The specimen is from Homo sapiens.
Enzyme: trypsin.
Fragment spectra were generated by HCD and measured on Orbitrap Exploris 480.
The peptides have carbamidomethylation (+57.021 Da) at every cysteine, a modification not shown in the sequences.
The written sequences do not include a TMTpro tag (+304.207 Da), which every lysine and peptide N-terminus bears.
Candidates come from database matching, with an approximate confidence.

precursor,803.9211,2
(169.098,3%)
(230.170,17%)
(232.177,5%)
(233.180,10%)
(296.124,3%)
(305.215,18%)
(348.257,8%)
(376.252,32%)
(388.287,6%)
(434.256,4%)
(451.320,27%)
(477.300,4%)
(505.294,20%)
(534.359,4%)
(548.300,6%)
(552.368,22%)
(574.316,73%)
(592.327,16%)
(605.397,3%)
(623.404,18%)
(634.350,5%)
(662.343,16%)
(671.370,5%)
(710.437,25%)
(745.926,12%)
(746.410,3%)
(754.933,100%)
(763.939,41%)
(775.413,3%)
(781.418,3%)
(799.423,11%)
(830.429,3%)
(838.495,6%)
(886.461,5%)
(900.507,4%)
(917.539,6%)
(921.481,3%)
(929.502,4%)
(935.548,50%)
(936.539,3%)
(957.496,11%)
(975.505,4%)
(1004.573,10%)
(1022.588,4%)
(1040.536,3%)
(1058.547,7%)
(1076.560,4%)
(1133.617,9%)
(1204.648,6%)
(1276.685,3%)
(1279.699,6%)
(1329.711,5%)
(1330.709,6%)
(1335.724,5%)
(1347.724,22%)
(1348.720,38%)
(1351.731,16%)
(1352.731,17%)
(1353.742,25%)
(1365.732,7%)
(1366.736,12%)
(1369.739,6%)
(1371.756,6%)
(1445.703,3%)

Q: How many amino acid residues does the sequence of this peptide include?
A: Its length is 9 residues.

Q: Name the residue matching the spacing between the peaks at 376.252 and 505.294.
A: Measured gap 129.042 versus residue mass 129.043: a match to glutamate (E).

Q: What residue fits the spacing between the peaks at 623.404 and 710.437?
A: Gap: 87.033 | Match: serine (S) | Residue mass: 87.032

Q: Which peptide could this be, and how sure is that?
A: AES[+79.9663]PQSATK
Est. probability: 0.99
Alternative assignments: -

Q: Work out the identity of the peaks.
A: 754.933 -> prec-98^2+, 574.316 -> b3-98, 935.548 -> y6, 376.252 -> b1, 451.320 -> y1, 710.437 -> y4, 552.368 -> y2, 505.294 -> b2, 623.404 -> y3, 305.215 -> tag ion, 957.496 -> b7-98, 799.423 -> b5-98, 1004.573 -> y7-98, 1133.617 -> y8-98, 348.257 -> a1, 1058.547 -> b8-98, 917.539 -> y6-18, 838.495 -> y5, 671.370 -> b4-98, 886.461 -> b6-98, 477.300 -> a2, 534.359 -> y2-18, 605.397 -> y3-18